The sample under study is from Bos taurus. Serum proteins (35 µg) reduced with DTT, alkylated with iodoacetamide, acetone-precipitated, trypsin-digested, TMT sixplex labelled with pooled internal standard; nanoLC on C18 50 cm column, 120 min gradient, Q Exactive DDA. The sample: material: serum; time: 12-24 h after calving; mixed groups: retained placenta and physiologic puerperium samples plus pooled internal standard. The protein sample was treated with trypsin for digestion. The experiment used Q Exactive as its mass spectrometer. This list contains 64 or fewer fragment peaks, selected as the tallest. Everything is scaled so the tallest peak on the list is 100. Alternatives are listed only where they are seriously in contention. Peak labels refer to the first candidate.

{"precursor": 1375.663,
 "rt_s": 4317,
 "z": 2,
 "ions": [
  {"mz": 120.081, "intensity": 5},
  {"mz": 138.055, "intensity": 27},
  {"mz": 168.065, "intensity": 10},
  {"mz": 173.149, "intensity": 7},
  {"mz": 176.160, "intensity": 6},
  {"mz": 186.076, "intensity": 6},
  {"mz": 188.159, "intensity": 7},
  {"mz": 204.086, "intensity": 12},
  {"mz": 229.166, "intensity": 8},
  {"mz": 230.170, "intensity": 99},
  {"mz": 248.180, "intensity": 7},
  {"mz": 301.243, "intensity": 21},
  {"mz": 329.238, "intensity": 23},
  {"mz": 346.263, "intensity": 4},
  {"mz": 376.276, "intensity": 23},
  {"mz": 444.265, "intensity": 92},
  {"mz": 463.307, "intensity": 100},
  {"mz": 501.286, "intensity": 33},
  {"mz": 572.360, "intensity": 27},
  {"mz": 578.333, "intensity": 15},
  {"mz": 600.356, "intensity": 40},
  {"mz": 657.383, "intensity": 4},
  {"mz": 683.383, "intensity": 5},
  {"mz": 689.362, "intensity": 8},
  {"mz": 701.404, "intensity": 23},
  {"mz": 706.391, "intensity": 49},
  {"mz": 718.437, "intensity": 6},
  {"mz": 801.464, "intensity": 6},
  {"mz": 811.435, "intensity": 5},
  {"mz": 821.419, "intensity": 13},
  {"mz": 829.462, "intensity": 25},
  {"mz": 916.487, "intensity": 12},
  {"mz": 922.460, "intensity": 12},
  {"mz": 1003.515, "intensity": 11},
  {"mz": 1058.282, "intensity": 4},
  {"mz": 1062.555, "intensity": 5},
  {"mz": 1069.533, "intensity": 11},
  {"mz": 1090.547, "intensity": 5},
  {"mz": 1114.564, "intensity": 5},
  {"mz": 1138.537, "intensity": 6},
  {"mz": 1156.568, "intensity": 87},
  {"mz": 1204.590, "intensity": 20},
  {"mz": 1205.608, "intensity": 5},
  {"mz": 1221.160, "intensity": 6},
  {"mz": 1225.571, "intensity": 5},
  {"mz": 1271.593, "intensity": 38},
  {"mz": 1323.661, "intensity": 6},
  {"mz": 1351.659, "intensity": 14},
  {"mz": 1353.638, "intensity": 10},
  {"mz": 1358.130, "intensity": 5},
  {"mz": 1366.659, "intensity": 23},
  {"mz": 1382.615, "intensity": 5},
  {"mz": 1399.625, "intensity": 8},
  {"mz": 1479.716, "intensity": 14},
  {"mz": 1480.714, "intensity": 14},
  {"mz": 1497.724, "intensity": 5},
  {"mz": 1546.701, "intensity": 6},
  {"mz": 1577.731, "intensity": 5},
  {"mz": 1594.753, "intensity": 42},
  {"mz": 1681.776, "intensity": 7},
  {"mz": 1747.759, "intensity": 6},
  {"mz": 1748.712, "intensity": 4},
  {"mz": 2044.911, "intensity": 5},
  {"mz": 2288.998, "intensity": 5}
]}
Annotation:
120.081,imm F
230.170,tag ion
301.243,a1
329.238,b1
376.276,y1
444.265,b2
463.307,y2
501.286,b3
572.360,a4
578.333,y3
600.356,b4
683.383,b5-18
689.362,y4-17
701.404,b5
706.391,y4
801.464,a6
811.435,b6-18
821.419,y5
829.462,b6
916.487,b7
922.460,y6
1003.515,b8
1062.555,a9
1069.533,y7
1090.547,b9
1138.537,y8-18
1156.568,y8
1204.590,b10
1271.593,y9
1323.661,a11
1351.659,b11
1366.659,precursor-18(2+)
1382.615,y10-17
1479.716,b12
1480.714,b12 iso1
1546.701,y11
1577.731,b13-17
1594.753,b13
1681.776,b14
2044.911,b17
Peptide: [+229.1629]-VDGVTQSSSNFQN[+0.9840]SFTDQDSK[+229.1629] 99%
Mods: a TMT 6/10/11-plex tag on the N-terminus, deamidation on N13 and a TMT 6/10/11-plex tag on K21 | Chemical formula: C110[13C]8H182N28[15N]2O45 | Monoisotopic mass: 2749.3084 Da | Share of listed intensity explained: 85% | Backbone bonds with an ion: 20 of 20 | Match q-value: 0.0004 | Residues whose order the peaks leave open: none